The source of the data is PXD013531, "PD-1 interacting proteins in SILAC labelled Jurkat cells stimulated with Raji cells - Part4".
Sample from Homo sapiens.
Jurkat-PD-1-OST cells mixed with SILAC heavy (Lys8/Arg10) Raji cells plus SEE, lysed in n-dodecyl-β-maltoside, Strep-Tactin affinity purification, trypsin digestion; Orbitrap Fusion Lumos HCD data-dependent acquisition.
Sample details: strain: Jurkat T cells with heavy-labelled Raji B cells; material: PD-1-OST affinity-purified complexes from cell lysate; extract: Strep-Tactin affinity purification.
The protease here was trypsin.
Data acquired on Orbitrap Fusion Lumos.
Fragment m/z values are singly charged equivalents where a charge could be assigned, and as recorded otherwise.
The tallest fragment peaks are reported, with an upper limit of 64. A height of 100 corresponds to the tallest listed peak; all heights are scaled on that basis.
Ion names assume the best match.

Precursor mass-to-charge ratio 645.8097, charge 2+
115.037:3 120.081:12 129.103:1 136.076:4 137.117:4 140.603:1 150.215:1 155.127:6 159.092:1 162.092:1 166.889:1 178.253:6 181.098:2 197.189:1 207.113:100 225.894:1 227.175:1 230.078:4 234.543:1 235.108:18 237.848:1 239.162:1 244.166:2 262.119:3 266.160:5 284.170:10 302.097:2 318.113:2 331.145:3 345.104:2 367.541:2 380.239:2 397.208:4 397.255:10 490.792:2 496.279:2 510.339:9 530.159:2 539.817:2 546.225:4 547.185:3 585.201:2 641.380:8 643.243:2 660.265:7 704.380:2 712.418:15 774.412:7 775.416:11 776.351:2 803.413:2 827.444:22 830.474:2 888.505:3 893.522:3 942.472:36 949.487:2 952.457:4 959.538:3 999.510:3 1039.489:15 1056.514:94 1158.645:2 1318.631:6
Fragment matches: 155.127: y1 +K(+8.01) | 284.170: y2 +E | 397.255: y3 +I | 510.339: y4 +L | 641.380: y5 +M | 712.418: y6 +A | 827.444: y7 +D | 942.472: y8 +D | 1056.514: y9 +N | 235.108: b2 +SF | 137.117: y1-18 | 266.160: y2-18 | 1039.489: y9-17 | 331.145: b3-18 | 207.113: a2 | 227.175: LI internal | 230.078: ND internal | 262.119: FN internal | 302.097: DDA internal | 318.113: DAM internal | 345.104: NDD internal | 120.081: immonium F
Sequence: SFNDDAMLIEK(+8.01)
How sure: 0.99
Monoisotopic mass: 1289.6053 Da; Matched intensity: 77%; Backbone bonds with an ion: 9 of 10; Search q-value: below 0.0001; From protein: Methylcrotonoyl-CoA carboxylase subunit alpha, mitochondrial (MCCC1, Q96RQ3); Species: Homo sapiens; Order taken from the database: S1-F2